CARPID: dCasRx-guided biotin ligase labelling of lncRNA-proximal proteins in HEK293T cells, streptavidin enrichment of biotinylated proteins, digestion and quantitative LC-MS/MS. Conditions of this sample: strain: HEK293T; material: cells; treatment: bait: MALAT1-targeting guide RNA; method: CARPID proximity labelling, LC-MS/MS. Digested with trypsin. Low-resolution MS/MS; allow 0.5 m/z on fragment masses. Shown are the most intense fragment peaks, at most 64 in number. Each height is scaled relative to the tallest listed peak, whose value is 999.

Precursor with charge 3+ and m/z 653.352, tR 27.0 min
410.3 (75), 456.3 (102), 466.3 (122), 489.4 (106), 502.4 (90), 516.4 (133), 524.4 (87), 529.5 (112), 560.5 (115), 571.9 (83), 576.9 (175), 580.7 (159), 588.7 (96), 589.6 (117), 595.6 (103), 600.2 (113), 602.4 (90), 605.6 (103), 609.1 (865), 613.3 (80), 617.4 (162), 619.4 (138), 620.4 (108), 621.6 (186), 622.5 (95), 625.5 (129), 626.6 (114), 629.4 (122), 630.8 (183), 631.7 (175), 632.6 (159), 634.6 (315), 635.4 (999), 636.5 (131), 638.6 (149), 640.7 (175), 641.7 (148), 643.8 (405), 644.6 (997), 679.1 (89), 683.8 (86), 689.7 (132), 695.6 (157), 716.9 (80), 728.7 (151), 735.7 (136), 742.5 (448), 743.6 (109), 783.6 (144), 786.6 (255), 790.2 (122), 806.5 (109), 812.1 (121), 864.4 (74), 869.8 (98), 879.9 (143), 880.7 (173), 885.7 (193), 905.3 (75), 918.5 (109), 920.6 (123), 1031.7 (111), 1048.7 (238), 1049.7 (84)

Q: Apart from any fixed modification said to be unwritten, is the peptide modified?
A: Yes, namely oxidation on M12.

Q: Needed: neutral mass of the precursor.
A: 1957.034 Da, from (m/z − 1.00728) × 3.

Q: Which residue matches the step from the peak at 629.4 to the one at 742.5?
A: A gap of 113.1 fits leucine or isoleucine (L/I), residue mass 113.1.

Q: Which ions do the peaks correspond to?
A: 489.4 [y5], 602.4 [y6], 806.5 [y8], 560.5 [y11 2+], 609.1 [y12 2+], 629.4 [b5], 742.5 [b6], 576.9 [b10 2+], 605.6 [b11 2+], 679.1 [b12 2+], 864.4 [b16 2+], 743.6 [b6 M+1]

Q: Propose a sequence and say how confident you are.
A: IHQHILPQGQGM[+15.9949]LSGIGR (0.99)

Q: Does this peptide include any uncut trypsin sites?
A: None.

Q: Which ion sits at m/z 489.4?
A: The peak at m/z 489.4 belongs to y5, i.e. the last 5 residues (SGIGR), charge 1+.

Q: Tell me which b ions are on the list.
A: b5, b6, b10, b11, b12 and b16.

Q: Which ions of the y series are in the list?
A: y5, y6, y8, y11 and y12.